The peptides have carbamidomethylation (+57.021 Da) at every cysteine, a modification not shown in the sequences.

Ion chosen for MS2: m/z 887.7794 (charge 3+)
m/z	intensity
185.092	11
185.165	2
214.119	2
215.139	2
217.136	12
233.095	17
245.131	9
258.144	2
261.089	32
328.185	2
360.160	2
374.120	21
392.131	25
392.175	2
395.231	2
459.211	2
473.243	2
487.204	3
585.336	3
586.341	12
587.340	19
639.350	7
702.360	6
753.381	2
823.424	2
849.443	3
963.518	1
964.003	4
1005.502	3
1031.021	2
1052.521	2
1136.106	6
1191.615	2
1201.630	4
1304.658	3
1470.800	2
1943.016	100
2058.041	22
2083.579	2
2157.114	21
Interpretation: EMMLVDPSIGFFRAEGKNPFFTK (confidence 0.90)
Chemical formula: C123H185N29O33S2 | Theoretical neutral mass: 2660.3131 Da | Explained intensity: 77% | Backbone bonds with an ion: 8 of 22 | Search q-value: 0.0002 | Order not shown by the fragments: E1-M2, P7-I9, G10-N18, P19-F20, F21-K23
Fragment ions: int(PS) 185.092 | int(ML-28) 217.136 | a2 233.095 | int(ML) 245.131 | int(SIG) 258.144 | b2 261.089 | int(LVD) 328.185 | b3-18 374.120 | b3 392.131 | y3 395.231 | b4-18 487.204 | y5 639.350 | y14^2+ 823.424 | y17 1943.016 | y18 2058.041 | y19 2157.114

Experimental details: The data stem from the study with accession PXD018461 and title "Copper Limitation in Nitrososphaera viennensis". The biological material was derived from Nitrososphaera viennensis EN76. Experimental condition: strain: EN76; material: cells; treatment: copper limitation (TETA chelator); time: 13 days; extract: TRIzol protein extract. The proteins underwent trypsin digestion. Acquired on Q Exactive Plus. The peak lists were processed by MaxQuant, which moves fragments of known charge to their 1+ m/z.